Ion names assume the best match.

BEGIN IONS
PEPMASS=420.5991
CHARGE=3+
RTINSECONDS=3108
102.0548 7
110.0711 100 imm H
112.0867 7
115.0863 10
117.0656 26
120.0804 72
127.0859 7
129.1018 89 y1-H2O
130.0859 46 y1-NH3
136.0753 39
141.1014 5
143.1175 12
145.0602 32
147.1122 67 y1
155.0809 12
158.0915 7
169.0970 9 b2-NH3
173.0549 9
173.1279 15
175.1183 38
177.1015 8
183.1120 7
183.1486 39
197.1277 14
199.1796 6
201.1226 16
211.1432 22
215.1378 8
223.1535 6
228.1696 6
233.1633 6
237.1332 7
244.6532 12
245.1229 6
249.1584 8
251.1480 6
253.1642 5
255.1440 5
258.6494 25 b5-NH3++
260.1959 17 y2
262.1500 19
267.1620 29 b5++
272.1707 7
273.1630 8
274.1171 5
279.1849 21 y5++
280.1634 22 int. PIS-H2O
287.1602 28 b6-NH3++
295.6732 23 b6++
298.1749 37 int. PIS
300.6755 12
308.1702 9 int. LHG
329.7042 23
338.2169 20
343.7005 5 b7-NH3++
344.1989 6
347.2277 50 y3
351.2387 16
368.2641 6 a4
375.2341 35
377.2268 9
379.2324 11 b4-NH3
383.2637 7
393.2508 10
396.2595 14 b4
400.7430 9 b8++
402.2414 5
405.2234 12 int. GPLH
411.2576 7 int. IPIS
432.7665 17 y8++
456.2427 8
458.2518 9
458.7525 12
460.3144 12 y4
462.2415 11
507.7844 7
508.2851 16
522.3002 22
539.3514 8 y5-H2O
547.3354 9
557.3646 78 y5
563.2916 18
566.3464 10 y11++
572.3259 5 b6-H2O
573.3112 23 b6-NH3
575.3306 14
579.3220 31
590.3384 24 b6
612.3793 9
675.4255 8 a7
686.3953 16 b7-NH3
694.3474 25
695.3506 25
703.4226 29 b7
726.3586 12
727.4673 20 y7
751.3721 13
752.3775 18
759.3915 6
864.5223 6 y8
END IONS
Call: KGPLHGIPISLK (high, 99%)
Formula: C59H102N16O14
Precursor mass error: -0.5 ppm
Cleavages seen: 9 of 11
Neutral mass: 1258.775 Da
Order taken from the database: G2-L4

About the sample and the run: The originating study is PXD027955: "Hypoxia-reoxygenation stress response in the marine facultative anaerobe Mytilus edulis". The sample was sourced from Mytilus edulis. Experimental condition: material: digestive gland mitochondria; extract: phosphoprotein enrichment; treatment: normoxic control. Proteolysis: trypsin. The measurements were made on Q Exactive.